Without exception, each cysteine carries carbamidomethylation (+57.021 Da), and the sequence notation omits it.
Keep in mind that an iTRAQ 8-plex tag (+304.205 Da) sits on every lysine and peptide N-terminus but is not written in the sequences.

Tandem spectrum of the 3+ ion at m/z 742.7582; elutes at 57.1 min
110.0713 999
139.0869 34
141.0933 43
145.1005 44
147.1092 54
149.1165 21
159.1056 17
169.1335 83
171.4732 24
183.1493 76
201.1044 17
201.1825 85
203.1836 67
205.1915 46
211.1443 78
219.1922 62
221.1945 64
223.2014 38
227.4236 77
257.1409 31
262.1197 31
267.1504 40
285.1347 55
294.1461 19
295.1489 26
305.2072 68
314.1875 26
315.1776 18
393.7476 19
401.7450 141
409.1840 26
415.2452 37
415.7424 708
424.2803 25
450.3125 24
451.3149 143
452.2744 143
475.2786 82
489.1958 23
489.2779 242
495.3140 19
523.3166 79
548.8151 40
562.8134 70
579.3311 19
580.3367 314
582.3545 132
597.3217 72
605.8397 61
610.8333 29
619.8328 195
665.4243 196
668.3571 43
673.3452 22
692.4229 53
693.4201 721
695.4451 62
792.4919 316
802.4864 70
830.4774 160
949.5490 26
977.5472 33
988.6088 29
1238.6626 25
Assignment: FAGLHFFNPVPLMK
Estimated confidence: almost certain, 99%
Modifications: only the fixed ones | Matched intensity: 76% | Backbone bonds with an ion: 13 of 13 | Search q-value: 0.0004 | Neutral mass: 2225.253 Da
Peak labels: y1 451.31, y2 582.35, y3 695.45, y4 792.49, y6 988.61, b1 452.27, b2 523.32, b3 580.34, b4 693.42, b5 830.48, b5^2+ 415.74, b6 977.55, b6^2+ 489.28, b7^2+ 562.81, b8 1238.66, b8^2+ 619.83, b9^2+ 668.36, b8-18^2+ 610.83, a1 424.28, a2 495.31, a4 665.42, a5 802.49, a6 949.55, internal-PL-28 183.15, internal-PL 211.14, internal-HF-28 257.14, internal-FN 262.12, internal-HF 285.13, internal-FFN 409.18, immonium H 110.07

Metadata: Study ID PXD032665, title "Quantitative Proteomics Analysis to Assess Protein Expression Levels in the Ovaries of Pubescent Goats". The sample derives from Capra hircus. Sample details: strain: Anhui white goat; material: ovary; itraq mix: prepubertal and pubertal ovaries. Peptides were produced with trypsin as the protease. For these measurements the instrument was Q Exactive HF.